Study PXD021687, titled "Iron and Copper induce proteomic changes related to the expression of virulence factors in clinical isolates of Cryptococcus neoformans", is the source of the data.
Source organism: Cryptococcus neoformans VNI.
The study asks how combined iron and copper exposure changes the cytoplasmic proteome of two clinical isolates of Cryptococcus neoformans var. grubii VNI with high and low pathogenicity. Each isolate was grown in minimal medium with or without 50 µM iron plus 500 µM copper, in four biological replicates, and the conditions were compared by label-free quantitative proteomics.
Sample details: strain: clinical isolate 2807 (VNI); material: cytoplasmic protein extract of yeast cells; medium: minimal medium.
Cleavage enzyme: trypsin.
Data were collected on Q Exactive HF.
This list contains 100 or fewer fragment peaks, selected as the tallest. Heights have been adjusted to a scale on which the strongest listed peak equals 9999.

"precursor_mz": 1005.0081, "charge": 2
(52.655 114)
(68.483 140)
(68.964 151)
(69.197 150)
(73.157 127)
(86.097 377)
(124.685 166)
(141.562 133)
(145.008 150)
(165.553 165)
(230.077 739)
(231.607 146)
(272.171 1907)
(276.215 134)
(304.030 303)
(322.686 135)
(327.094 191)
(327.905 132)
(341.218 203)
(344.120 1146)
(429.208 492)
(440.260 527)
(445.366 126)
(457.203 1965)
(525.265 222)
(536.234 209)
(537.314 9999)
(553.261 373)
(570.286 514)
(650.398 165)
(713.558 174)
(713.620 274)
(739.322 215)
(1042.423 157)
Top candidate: DNNLLGEFDLNNIPPAPR
Chance of being right: 90%
Formula: C88H137N25O29 | Calculated mass: 2008.0014 Da | Precursor mass error: +0.1 ppm | Share of listed intensity explained: 85% | Backbone bonds with an ion: 8 of 17 | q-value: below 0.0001 | Source protein: Heat shock 70 kDa protein C (CNAG_06443, J9VW24) | Protein positions: 499-516 | Organism: Cryptococcus neoformans
Annotated peaks: 272.171 (y2), 440.260 (y4), 537.314 (y5), 650.398 (y6), 230.077 (b2), 344.120 (b3), 457.203 (b4), 570.286 (b5), 327.094 (b3-NH3), 553.261 (b5-NH3), 739.322 (b7-NH3), 429.208 (a4), 341.218 (int. NLL), 86.097 (imm(L/I))